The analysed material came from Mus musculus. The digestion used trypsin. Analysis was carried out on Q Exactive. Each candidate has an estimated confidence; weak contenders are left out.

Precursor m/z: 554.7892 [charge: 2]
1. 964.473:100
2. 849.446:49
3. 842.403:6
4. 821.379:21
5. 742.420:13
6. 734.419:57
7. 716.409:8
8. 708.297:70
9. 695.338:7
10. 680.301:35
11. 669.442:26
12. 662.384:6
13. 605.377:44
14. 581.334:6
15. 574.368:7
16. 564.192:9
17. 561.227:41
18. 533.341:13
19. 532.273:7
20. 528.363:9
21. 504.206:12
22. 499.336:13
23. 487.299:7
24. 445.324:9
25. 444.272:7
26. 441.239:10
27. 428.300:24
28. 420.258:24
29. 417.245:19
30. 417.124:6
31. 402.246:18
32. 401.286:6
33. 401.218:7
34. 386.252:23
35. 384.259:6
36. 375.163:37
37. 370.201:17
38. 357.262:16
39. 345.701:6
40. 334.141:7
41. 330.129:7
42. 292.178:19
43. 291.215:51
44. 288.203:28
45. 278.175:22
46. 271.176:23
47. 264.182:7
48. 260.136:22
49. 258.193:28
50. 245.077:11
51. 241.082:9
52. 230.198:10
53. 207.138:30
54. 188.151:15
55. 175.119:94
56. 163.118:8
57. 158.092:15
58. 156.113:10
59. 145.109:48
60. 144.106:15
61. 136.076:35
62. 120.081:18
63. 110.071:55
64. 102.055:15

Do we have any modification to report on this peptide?
Yes, record an iTRAQ 4-plex tag on the N-terminus.

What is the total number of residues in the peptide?
The peptide has 8 residues.

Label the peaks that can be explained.
175.12 [y1] | 288.20 [y2] | 401.29 [y3] | 605.38 [y5] | 734.42 [y6] | 849.45 [y7] | 260.14 [b1] | 375.16 [b2] | 504.21 [b3] | 561.23 [b4] | 708.30 [b5] | 821.38 [b6] | 158.09 [y1-NH3] | 271.18 [y2-NH3] | 384.26 [y3-NH3] | 716.41 [y6-H2O] | 680.30 [a5] | 334.14 [int(EGF)] | 102.06 [immonium E] | 120.08 [immonium F] | 145.11 [whole tag]

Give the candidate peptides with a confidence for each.
(itraq4)-DDEGFIIR
Confidence: 0.99

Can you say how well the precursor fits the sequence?
-3.9 ppm, based on a calculated m/z of 554.7914.

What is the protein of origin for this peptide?
Unconventional myosin-VI (Myo6, Q64331), residues 573 to 580.

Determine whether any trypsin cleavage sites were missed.
No missed cleavages.